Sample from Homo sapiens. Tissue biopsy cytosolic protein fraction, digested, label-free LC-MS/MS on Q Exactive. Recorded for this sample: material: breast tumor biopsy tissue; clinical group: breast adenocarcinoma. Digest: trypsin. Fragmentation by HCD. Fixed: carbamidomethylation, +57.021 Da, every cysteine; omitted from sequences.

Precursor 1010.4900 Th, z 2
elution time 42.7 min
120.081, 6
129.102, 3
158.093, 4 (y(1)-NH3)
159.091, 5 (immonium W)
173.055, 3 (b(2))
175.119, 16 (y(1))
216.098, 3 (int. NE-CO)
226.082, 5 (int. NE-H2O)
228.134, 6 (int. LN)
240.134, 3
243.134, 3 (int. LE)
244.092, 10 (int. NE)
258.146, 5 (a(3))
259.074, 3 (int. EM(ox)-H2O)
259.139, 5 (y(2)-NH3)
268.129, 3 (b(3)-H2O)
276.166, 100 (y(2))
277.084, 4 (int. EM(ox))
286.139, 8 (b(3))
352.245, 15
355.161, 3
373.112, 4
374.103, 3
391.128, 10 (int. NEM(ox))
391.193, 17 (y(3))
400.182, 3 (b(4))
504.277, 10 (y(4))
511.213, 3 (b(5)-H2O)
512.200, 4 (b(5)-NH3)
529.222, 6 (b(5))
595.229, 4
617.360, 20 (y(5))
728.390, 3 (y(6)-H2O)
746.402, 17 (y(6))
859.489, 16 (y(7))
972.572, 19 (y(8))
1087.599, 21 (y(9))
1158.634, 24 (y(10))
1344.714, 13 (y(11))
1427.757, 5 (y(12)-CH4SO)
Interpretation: DGLNEM(ox)WADLLELIDTR
How sure: 99%
PTMs: oxidation on M6
Theoretical neutral mass: 2018.9619 Da
Bonds covered: 15 of 16